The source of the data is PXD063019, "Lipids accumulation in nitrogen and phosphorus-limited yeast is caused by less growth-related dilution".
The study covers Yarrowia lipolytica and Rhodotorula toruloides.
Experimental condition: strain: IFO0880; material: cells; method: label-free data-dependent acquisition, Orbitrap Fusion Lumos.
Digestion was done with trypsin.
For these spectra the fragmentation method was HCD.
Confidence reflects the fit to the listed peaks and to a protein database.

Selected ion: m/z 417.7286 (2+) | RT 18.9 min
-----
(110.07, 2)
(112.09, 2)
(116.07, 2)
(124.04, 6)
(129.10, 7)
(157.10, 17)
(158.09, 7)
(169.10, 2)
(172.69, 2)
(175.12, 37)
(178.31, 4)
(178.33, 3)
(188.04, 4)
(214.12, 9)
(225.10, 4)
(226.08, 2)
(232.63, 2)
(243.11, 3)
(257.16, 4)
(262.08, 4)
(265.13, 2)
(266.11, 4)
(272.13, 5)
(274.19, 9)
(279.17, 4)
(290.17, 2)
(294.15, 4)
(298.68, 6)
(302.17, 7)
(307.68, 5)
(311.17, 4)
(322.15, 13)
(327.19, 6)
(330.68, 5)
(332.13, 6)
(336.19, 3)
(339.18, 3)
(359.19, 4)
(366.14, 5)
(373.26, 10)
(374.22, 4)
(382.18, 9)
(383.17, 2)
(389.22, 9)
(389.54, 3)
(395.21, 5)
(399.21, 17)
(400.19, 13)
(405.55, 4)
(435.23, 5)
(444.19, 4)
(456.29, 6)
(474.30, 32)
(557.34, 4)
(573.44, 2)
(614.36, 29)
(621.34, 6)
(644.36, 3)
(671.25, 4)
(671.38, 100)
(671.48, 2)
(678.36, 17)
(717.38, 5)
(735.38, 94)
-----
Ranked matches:
  VGGM(+15.99)TVVR, confident
Backbone bonds with an ion: 7 of 7
Ions assigned: R-NH3 immonium 112.09, a2 129.10, b2 157.10, y1-NH3 158.09, y1 175.12, b3 214.12, y2-NH3 257.16, internal GGM(+15.99) 262.08, y2 274.19, y5-CH4SO(2+) 279.17, y5-H2O(2+) 302.17, y5(2+) 311.17, y6-H2O(2+) 330.68, y7-H2O(2+) 359.19, y3 373.26, b5-H2O 444.19, y4-H2O 456.29, y4 474.30, y5-CH4SO 557.34, y6-CH4SO 614.36, y5 621.34, y7-CH4SO 671.38, y6 678.36, y7-H2O 717.38, y7 735.38